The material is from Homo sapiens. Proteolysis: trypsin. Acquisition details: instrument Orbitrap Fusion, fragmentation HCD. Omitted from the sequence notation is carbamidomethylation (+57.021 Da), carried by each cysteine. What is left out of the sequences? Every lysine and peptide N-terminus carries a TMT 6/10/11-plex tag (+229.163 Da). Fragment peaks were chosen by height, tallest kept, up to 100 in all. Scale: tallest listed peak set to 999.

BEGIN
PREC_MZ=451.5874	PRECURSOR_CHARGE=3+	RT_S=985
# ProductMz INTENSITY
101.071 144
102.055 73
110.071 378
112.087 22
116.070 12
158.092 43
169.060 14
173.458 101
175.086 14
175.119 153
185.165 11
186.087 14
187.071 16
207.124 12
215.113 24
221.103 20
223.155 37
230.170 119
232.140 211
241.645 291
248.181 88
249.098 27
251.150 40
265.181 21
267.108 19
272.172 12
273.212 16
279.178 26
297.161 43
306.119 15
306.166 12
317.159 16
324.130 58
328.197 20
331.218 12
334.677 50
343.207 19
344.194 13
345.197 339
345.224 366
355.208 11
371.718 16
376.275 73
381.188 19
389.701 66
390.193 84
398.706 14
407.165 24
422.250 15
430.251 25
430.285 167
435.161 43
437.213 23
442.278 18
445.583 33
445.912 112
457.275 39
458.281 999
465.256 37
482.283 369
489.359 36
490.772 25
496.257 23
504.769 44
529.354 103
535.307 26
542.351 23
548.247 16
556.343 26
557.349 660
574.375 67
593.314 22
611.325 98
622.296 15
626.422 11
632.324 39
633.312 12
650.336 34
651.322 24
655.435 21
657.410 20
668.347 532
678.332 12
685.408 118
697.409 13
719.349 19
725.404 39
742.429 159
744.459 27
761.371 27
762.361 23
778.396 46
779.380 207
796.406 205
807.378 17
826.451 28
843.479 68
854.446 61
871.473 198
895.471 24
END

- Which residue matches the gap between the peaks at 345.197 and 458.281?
  The interval measures 113.084 and matches leucine or isoleucine (L/I), residue mass 113.084.

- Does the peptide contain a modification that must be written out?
  No reportable modification.

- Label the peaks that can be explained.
  175.119 y1 +R | 232.140 y2 +G | 345.224 y3 +L | 482.283 y4 +H | 241.645 y4²⁺ | 611.325 y5 +E | 306.166 y5²⁺ | 668.347 y6 +G | 334.677 y6²⁺ | 796.406 y7 +Q | 398.706 y7²⁺ | 895.471 y8 +V | 345.197 b1 +D | 458.281 b2 +L | 557.349 b3 +V | 685.408 b4 +Q | 742.429 b5 +G | 871.473 b6 +E | 504.769 b7²⁺ +H | 158.092 y1-NH3 | 215.113 y2-NH3 | 328.197 y3-NH3 | 465.256 y4-NH3 | 593.314 y5-H2O | 297.161 y5-H2O²⁺ | 650.336 y6-H2O | 651.322 y6-NH3 | 778.396 y7-H2O | 779.380 y7-NH3 | 389.701 y7-H2O²⁺ | 390.193 y7-NH3²⁺ | 725.404 b5-NH3 | 854.446 b6-NH3 | 496.257 b7-NH3²⁺ | 430.285 a2 | 529.354 a3 | 657.410 a4 | 843.479 a6 | 445.583 prec-H2O³⁺ | 445.912 prec-NH3³⁺ | 169.060 internal GE-H2O | 186.087 internal QG | 187.071 internal GE | 223.155 internal HL-CO | 249.098 internal EH-H2O | 251.150 internal HL | 267.108 internal EH | 306.119 internal GEH-H2O | 324.130 internal GEH | 437.213 internal GEHL | 101.071 immonium Q | 102.055 immonium E | 110.071 immonium H | 112.087 immonium R-NH3 | 230.170 cleaved tag

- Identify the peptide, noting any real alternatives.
  DLVQGEHLGR
Match probability: 0.99